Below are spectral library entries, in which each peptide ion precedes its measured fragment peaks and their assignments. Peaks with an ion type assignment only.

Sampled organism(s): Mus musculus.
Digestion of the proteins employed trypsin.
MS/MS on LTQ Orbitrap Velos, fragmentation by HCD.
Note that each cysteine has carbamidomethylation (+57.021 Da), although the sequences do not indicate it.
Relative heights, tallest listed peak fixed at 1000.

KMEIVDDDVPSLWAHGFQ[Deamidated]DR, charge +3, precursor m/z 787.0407
175.119[1000] y1
1314.621[638] y11
623.280[555] y5
831.375[546] y7
760.336[510] y6
1017.462[453] y8
946.422[205] b8
290.146[203] y2
298.173[193] int. PSL
658.310[179] y11^2 iso1
1217.560[163] y10
374.175[154] int. MEI
389.185[147] b3
371.174[146] b3-H2O
471.202[144] int. HGFQ[Deamidated]
380.675[137] y6^2
657.810[134] y11^2
Posterior probability: 95%